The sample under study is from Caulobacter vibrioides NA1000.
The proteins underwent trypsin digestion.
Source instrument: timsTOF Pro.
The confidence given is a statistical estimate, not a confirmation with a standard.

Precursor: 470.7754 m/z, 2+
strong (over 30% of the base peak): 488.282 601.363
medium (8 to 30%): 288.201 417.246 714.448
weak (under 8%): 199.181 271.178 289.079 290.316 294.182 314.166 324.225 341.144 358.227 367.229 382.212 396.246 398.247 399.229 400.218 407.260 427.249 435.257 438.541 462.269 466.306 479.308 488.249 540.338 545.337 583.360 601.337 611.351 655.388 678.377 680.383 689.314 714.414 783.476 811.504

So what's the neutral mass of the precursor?
The value is 939.536 Da, the product of (m/z − 1.00728) and 2.

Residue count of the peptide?
It has 8 residues.

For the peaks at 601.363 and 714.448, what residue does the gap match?
gap=113.085; residue=leucine or isoleucine (L/I); residue mass=113.084

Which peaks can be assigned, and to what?
271.178 = y2-NH3, 288.201 = y2, 324.225 = PLI internal, 399.229 = y3-H2O, 400.218 = y3-NH3, 417.246 = y3, 435.257 = b4-H2O, 462.269 = precursor-NH3 2+, 488.282 = y4, 583.360 = y5-H2O, 601.363 = y5, 714.448 = y6, 811.504 = y7

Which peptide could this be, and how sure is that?
EPLIAEIR (prob. 99%)

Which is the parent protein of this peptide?
Intermediate filament-like cell shape determinant creS (creS, A0A0H3CD98), residues 63 to 70.

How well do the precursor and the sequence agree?
Computed m/z 470.7767, giving -2.9 ppm error.